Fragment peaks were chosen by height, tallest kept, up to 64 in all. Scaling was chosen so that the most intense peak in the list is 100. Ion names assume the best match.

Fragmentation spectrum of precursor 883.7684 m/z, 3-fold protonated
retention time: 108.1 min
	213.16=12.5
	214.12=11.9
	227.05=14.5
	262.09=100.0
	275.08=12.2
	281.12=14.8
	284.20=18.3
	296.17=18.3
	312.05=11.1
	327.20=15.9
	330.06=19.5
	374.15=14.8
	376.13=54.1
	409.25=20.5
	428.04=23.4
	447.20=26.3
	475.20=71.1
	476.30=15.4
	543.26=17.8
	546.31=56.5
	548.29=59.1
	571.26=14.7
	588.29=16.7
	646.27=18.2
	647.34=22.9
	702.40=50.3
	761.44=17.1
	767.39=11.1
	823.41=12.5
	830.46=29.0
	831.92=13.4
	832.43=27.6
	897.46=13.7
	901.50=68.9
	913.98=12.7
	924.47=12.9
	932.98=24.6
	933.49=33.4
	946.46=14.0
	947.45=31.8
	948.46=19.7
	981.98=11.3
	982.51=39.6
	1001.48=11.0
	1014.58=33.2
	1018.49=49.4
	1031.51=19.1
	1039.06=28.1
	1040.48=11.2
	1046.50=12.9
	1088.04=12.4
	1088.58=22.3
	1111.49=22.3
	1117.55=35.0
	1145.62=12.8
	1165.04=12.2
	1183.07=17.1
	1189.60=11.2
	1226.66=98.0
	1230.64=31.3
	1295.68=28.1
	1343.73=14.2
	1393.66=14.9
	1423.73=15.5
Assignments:
296.17 → y2 +DR(+6.02)
409.25 → y3 +L
546.31 → y4 +H
702.40 → y6 +GV
830.46 → y7 +Q
901.50 → y8 +A
1014.58 → y9 +I
1226.66 → y11 +PD
1393.66 → y12 +S(+79.97)
946.46 → y16(2+)
981.98 → y17(2+) +A
1031.51 → y18(2+) +V
1088.04 → y19(2+) +L
262.09 → b2 +TC(+57.02)
376.13 → b3 +N
475.20 → b4 +V
588.29 → b5 +L
1295.68 → y12-98
1423.73 → y13-98
897.46 → y16-98(2+)
932.98 → y17-98(2+)
1039.06 → y19-98(2+)
1145.62 → y21-98(2+)
982.51 → b9-18
447.20 → a4
213.16 → int. VL
214.12 → int. NV
275.08 → int. C(+57.02)N
284.20 → int. LVA
327.20 → int. NVL
374.15 → int. C(+57.02)NV
Best match: TC(+57.02)NVLVALEQQS(+79.97)PDIAQGVHLDR(+6.02)
Certainty: almost certain, 99%
Alternatives: nothing close
PTMs: carbamidomethylation on C2, phosphorylation on S12 and a heavy SILAC label on R23
Cleavages seen: 15 of 22
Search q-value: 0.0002
Order taken from the database: T1-C2, L8-Q11, P13-D14, G18-V19, D22-R23

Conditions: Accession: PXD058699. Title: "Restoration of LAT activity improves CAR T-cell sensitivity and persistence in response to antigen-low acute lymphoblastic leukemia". The sample derives from Homo sapiens. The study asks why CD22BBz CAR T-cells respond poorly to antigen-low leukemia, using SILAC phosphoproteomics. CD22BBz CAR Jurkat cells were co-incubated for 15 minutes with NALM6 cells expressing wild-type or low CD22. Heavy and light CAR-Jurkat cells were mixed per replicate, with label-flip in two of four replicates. Conditions of this sample: strain: Jurkat (CD22BBz CAR clone) co-incubated with NALM6; material: cells; time: 15 min co-incubation; extract: phosphopeptides (TiO2 and Fe-NTA enrichment); fraction: high pH fraction 6. The protein sample was treated with trypsin for digestion. Acquired on Q Exactive HF-X with HCD.